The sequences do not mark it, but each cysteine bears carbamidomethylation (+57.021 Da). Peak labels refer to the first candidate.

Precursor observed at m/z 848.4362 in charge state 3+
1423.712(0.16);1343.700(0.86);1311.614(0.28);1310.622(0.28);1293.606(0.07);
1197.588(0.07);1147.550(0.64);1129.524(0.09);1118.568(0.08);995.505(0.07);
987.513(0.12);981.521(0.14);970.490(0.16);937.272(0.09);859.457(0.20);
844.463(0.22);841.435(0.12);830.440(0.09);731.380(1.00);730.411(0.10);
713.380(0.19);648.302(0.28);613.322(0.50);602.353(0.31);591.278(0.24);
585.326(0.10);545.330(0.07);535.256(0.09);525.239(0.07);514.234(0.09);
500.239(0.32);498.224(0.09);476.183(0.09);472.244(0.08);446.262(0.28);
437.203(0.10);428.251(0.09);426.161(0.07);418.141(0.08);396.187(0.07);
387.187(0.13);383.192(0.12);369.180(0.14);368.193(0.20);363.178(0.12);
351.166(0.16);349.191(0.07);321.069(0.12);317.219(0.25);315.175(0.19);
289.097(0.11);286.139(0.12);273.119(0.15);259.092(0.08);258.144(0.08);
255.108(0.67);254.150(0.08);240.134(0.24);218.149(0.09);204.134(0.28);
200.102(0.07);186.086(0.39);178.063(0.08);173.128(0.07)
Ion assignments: y2 at 218.149, y3 at 349.191, y5 at 535.256, y7 at 731.380, y8 at 844.463, y9 at 981.521, y10 at 1118.568, y13 at 1343.700, b2 at 258.144, b3 at 387.187, b2-H2O at 240.134, b3-H2O at 369.180, b4-H2O at 498.224, b16-H2O++ at 841.435, internal-PVG at 254.150, internal-VGE at 286.139, internal-PGAH at 363.178, internal-PVGE at 383.192, internal-PGAHH at 500.239, internal-PVGEM at 514.234, internal-PGAHHI at 613.322
Top hit: EKEELAQTGTIPGAHHIPVGEMAK
How sure: 0.90
Next best: nothing close
PTMs: none
Calculated monoisotopic mass: 2542.2850 Da
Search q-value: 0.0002
Observed mass: 2542.287 Da
Probably mixed in: NASLYCQEQGVELGK (2+), giving b2 at 186.086, y2 at 204.134, b3 at 273.119, y3 at 317.219, y4 at 446.262, y5 at 545.330, y6 at 602.353, y7 at 730.411, y8 at 859.457, y9 at 987.513, y10 at 1147.550

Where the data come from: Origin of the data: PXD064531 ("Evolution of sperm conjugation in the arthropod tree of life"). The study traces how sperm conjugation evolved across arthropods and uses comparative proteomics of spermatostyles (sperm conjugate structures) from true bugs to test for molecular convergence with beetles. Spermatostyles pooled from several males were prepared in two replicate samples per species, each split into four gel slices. Sample conditions: organism: Cuerna striata; material: spermatostyles (pooled from several males); extract: SDS-PAGE gel slice, in-gel tryptic digest; fraction: gel slice 4. The protease used was trypsin. The mass spectrometer used for acquisition was Orbitrap Fusion Lumos.